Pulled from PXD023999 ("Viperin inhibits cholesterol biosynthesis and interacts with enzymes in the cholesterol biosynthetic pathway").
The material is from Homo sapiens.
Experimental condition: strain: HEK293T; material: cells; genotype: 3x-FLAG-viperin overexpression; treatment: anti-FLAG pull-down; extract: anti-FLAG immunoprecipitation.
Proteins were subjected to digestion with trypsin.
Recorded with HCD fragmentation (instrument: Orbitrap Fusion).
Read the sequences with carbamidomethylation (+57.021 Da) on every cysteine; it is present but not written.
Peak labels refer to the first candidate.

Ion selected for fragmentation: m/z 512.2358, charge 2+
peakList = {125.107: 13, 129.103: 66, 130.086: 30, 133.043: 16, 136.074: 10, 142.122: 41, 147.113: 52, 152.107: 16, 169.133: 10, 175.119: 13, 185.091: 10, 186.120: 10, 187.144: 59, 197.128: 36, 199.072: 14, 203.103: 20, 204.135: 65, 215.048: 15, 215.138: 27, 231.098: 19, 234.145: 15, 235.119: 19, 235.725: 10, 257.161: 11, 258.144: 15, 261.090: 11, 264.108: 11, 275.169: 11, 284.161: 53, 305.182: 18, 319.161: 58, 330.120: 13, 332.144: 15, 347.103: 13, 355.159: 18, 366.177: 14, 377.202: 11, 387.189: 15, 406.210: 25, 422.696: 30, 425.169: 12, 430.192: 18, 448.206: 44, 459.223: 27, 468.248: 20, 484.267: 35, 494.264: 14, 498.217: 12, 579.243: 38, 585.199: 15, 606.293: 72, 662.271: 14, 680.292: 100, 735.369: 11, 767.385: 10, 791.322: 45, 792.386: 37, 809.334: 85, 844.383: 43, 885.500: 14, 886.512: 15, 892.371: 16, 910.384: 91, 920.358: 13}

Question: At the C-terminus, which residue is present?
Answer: Lysine, symbol K.

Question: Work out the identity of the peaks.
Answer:
147.113,y(1)
204.135,y(2)
319.161,y(3)
448.206,y(4)
579.243,y(5)
680.292,y(6)
809.334,y(7)
910.384,y(8)
215.138,b(2)
129.103,y(1)-H2O
130.086,y(1)-NH3
430.192,y(4)-H2O
791.322,y(7)-H2O
892.371,y(8)-H2O
197.128,b(2)-H2O
187.144,a(2)
203.103,internal-TE-CO
231.098,internal-TE
261.090,internal-ME
332.144,internal-TET

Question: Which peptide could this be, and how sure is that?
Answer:
- LTETMEDGK [0.99]

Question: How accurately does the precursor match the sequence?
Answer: The m/z should be 512.2368 in theory, so the error is -1.9 ppm.

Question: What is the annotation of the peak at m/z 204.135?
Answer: The m/z 204.135 peak is y(2), meaning the last 2 residues (GK), charge 1+.